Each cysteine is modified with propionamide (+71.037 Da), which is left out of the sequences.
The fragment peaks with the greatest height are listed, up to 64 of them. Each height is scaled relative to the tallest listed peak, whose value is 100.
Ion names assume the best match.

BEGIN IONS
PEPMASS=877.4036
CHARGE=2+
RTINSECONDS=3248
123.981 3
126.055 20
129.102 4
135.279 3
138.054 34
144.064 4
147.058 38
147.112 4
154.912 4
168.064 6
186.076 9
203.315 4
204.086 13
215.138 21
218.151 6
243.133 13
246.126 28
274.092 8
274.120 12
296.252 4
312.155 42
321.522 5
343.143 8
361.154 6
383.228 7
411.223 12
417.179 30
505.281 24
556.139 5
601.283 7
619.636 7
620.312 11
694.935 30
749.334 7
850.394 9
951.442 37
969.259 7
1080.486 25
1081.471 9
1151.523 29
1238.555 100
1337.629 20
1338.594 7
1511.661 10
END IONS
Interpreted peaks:
* 129.102 = y1-H2O
* 147.112 = y1
* 215.138 = a2
* 218.151 = y2
* 243.133 = b2
* 246.126 = CV-CO internal
* 274.120 = CV internal
* 343.143 = CVS-H2O internal
* 361.154 = CVS internal
* 417.179 = b3
* 505.281 = y4
* 620.312 = y5
* 850.394 = y7
* 951.442 = y8
* 1080.486 = y9
* 1151.523 = y10
* 1238.555 = y11
* 1337.629 = y12
* 1511.661 = y13
Possible sequences: {"IECVSAETTEDCIAK": "near certain, 99%"}
Chemical formula: C71H120N18O29S2
Calculated mass: 1752.7910 Da
Cleavages seen: 11 of 14
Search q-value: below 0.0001
Taxon: Homo sapiens
Neutral mass: 1752.793 Da

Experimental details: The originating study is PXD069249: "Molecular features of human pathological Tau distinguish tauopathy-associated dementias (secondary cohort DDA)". Organism(s): Homo sapiens. Experimental condition: material: brain tissue, Brodmann area 39; extract: sarkosyl-insoluble fraction; clinical group: corticobasal degeneration. The digesting enzyme was trypsin. MS2 spectra: HCD, acquired on Q Exactive HF.